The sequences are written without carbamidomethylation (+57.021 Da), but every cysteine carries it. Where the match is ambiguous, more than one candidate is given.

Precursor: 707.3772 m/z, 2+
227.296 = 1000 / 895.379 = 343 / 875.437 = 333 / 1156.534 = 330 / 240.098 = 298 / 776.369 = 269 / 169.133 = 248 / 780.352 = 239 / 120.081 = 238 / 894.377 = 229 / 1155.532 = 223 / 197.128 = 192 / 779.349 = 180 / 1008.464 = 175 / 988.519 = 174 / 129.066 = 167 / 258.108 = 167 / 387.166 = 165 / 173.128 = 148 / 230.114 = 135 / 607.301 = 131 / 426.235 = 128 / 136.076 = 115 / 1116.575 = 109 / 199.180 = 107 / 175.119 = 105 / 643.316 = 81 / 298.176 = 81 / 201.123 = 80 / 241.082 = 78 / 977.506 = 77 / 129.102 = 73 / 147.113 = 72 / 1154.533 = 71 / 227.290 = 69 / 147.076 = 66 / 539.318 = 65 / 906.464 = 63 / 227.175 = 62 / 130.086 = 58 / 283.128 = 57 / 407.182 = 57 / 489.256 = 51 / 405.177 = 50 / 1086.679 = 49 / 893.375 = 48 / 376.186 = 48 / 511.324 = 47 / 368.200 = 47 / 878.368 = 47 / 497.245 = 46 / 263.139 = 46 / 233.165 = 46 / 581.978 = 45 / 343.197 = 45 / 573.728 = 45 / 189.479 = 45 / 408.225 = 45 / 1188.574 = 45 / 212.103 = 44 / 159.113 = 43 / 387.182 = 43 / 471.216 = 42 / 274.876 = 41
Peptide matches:
1. PVTQIVSAEAWGR 99%
Elemental formula: C63H100N18O19
Calculated mass: 1412.7412 Da
Backbone bonds with an ion: 7 of 12
Neutral mass: 1412.740 Da
Peaks accounted for:
mz,ion
169.13,a2
175.12,y1
197.13,b2
298.18,b3
343.20,int TQI
387.17,int EAW
408.23,b4-H2O
426.24,b4
489.26,y4
511.32,a5
539.32,b5
776.37,y7
875.44,y8
988.52,y9
1116.58,y10

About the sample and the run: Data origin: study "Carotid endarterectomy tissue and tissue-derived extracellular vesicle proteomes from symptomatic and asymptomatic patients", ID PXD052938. The sample under study is from Homo sapiens. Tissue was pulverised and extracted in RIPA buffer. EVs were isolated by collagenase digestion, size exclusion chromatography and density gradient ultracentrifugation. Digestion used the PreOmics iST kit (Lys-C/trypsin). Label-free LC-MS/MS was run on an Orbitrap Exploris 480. Proteins were digested with trypsin. Acquisition details: instrument Orbitrap Exploris 480, fragmentation HCD.